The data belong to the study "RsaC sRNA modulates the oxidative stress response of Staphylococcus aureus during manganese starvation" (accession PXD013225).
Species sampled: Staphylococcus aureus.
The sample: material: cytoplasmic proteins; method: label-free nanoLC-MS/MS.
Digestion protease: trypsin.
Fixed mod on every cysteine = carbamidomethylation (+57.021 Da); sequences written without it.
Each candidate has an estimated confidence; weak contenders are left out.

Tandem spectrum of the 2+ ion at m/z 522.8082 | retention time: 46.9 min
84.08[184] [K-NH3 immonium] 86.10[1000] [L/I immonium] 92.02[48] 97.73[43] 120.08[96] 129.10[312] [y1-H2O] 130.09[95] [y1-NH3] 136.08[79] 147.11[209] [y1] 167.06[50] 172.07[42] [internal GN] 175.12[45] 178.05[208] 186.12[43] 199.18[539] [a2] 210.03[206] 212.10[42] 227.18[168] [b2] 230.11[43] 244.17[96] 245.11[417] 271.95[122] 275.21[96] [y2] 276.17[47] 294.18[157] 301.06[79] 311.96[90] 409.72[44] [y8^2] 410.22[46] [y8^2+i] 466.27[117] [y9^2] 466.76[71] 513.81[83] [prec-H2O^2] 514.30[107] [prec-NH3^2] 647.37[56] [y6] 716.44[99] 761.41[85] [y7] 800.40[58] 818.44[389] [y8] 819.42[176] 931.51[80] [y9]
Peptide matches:
1) ILGNGSLDKK (99%)
Formula: C45H81N13O15
Matched intensity: 61%
Bond coverage: 6 of 9
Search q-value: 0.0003
Protein match: Large ribosomal subunit protein uL15 (rplO, P0A0F5)
Protein positions: 111-120
Species: Staphylococcus aureus
Order not shown by the fragments: G5-D8